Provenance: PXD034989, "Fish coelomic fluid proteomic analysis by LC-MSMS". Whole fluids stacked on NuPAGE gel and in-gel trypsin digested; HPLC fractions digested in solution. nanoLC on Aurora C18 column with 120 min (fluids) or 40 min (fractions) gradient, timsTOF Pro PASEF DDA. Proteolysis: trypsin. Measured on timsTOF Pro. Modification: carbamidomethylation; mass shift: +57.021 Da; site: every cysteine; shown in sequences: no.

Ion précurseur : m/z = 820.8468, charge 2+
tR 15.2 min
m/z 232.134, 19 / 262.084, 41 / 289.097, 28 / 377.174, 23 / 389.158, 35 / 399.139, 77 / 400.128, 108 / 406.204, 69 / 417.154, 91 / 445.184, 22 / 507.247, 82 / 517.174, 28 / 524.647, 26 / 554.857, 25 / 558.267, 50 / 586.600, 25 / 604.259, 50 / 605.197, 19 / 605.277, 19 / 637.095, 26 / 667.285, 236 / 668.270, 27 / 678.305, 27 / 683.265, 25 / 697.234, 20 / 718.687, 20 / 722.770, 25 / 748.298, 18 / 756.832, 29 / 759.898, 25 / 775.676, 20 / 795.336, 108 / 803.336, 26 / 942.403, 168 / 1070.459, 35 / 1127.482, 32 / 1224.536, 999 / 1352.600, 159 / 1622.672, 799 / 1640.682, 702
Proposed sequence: QCQPGQFQCTSSGR
Confidence: high, 99%
Molecular formula: C64H101N23O24S2 | Monoisotopic mass: 1639.6831 Da | Precursor error: -2.5 ppm | Cleavages seen: 10 of 13 | Protein: Low-density lipoprotein receptor-related protein 2-like (LOC113109438, A0A6P6Q6J1) | Protein positions: 1635-1648 | Measured neutral mass: 1639.679 Da
Peaks accounted for: {"int(CT)": 262.084, "b2": 289.097, "a3": 389.158, "b3-H2O": 399.139, "b3-NH3": 400.128, "y4": 406.204, "b3": 417.154, "y5": 507.247, "int(PGQFQ)": 558.267, "y11-NH3++": 604.259, "y6": 667.285, "y13-NH3++": 748.298, "y13++": 756.832, "y7": 795.336, "y8": 942.403, "y9": 1070.459, "y10": 1127.482, "y11": 1224.536, "y12": 1352.600, "precursor": 1640.682}